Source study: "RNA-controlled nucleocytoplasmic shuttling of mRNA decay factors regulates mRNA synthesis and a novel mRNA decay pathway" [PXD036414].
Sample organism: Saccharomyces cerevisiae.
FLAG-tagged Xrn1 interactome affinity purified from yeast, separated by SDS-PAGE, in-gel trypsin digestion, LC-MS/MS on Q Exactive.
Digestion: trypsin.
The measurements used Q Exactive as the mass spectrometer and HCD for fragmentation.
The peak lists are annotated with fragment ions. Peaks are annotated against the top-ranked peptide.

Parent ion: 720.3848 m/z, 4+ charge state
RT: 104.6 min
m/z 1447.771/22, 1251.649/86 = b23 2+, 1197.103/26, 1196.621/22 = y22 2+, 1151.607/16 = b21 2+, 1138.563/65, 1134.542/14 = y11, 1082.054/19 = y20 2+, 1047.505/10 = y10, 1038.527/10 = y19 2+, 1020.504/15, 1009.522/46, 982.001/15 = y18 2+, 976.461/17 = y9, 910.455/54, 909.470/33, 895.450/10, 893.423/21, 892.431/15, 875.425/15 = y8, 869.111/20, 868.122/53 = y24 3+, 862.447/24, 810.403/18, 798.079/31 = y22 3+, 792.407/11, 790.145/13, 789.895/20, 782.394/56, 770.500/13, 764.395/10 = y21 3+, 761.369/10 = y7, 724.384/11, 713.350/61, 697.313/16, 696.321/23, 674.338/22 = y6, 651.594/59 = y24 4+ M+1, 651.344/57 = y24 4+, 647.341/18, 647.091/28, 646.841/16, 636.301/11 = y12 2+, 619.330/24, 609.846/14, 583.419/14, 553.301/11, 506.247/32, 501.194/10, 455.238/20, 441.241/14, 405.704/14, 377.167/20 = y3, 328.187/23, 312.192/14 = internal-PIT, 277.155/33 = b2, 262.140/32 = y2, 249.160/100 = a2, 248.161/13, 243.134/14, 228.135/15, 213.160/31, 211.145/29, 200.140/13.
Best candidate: YLPITQSLNITHLIHSATNSPSIN[Deamidated]DK
Match probability: 0.90
Could also be: -
Mods: deamidation on N24; Calculated mass: 2877.4872 Da; Intensity explained: 42%; From protein: Enhancer of mRNA-decapping protein 3 (EDC3, P39998); Protein positions: 208-233; Protein's organism: Saccharomyces cerevisiae; Residues whose order the peaks leave open: Y1-L2, P3-I4, N9-I14, S22-I23, D25-K26